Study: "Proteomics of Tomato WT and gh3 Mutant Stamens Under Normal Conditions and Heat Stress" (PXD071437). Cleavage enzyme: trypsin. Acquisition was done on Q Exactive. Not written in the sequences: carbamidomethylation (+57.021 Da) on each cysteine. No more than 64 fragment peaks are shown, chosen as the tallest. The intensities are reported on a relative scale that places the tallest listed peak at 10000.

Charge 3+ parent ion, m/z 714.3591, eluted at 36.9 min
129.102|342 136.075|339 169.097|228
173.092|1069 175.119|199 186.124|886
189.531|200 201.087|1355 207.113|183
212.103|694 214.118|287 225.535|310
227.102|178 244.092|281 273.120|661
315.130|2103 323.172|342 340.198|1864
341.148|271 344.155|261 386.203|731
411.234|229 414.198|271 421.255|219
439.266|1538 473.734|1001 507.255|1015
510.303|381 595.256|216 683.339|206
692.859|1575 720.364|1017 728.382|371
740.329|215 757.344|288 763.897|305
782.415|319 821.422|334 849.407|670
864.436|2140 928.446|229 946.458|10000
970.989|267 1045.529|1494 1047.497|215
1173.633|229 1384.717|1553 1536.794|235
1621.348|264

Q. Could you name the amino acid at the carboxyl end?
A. Residue: arginine (R).

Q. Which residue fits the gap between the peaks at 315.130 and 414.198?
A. A gap of 99.068 fits valine (V), residue mass 99.068.

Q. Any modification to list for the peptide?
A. No, nothing to report.

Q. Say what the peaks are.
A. y1 +R at 175.119; y5 at 507.255; y7 +NV at 720.364; y8 +E at 849.407; y9 +P at 946.458; y9++ at 473.734; y10 +V at 1045.529; y11 +K at 1173.633; y13 +PN at 1384.717; y13++ at 692.859; y14++ +A at 728.382; y15++ +A at 763.897; y17++ +SN at 864.436; y19++ +NV at 970.989; b2 +AE at 201.087; b3 +N at 315.130; b4 +V at 414.198; b8 at 757.344; y9-H2O at 928.446; b8-NH3 at 740.329; a2 at 173.092; a4 at 386.203; int. AP at 169.097; int. NV-CO at 186.124; int. PN at 212.103; int. NV at 214.118; int. PE at 227.102; int. EN at 244.092; int. SNA at 273.120; int. PNK at 340.198; int. PEN at 341.148; int. SNAA at 344.155; int. APNK at 411.234; int. PNKV at 439.266

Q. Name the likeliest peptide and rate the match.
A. AENVSNAAPNKVPENVSSSAR - firm

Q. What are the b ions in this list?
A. b2, b3, b4 and b8.